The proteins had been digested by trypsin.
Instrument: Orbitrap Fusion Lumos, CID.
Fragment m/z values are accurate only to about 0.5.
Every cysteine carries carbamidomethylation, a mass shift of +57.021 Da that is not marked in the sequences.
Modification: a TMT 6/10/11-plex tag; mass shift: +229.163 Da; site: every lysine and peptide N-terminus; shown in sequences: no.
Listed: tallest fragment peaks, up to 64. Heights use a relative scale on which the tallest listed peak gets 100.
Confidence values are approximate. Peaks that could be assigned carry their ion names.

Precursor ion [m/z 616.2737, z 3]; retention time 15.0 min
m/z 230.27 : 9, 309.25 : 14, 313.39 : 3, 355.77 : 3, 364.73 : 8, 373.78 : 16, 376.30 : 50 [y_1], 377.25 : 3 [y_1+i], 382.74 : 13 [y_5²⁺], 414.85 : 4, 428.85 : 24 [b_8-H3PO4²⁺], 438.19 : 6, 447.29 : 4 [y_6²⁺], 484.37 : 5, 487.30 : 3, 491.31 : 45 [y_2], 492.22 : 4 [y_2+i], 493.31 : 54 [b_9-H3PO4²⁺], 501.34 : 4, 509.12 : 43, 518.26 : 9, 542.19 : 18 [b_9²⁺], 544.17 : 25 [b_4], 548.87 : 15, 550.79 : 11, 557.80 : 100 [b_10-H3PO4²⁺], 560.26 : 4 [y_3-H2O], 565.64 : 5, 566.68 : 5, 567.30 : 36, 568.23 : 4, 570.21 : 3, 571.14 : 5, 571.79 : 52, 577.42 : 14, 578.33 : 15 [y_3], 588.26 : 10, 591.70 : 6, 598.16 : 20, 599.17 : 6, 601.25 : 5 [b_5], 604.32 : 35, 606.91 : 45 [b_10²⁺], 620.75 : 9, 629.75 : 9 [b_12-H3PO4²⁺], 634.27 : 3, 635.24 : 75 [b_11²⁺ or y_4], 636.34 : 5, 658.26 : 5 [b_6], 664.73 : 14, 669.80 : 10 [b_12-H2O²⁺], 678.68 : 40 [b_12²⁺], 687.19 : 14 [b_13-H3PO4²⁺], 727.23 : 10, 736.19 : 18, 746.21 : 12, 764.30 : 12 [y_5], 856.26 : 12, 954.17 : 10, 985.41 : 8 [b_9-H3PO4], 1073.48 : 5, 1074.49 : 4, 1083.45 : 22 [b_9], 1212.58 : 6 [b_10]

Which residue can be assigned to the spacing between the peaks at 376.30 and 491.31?
Gap 115.01: aspartate (D), residue mass 115.03.

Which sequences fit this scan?
AGGEGGS[+79.9663]EEEGSDK (99%)

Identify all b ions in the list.
b4, b5, b6, b9, b10 and b12.

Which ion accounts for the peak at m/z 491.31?
The signal at m/z 491.31 corresponds to y_2, namely the last 2 residues (DK), charge 1+.

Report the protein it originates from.
Neurofilament medium polypeptide (NEFM, P07197), residues 777 to 790.